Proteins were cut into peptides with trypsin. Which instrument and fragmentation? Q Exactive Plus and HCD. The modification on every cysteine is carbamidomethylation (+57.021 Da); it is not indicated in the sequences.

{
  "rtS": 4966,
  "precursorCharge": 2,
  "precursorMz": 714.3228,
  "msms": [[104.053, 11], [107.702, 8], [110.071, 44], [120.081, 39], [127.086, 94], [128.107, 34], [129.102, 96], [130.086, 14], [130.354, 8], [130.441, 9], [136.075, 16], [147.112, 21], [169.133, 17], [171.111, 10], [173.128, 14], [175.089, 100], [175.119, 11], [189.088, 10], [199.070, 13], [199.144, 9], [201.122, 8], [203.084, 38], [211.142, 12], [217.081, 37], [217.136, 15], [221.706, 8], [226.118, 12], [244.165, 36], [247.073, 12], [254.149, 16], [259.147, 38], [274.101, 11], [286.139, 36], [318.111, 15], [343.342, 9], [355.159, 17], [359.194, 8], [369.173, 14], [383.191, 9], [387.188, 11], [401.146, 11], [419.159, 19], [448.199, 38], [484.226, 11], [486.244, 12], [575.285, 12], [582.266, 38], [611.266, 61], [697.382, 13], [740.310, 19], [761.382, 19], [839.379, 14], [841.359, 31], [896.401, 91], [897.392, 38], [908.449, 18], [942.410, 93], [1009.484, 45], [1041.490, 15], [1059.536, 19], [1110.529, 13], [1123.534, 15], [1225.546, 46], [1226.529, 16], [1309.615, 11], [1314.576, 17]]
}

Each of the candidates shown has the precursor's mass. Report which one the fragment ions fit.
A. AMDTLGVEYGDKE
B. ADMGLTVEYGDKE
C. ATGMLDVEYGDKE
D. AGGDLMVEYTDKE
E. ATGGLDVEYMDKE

The answer is A. Per candidate, the matched b and y ions number 11 for A, 6 for B, 4 for C, 0 for D and 0 for E.

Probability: 99%
Identified fragments:
175.089  a2+
896.401  y8+
611.266  y5+
1225.546  y11+
1009.484  y9+
448.199  y4+
203.084  b2+
286.139  internal GVE
419.159  b4+
740.310  y6+
136.075  imm Y
318.111  b3+
839.379  y7+
1110.529  y10+
387.188  internal DTLG
401.146  b4-H2O+
104.053  imm M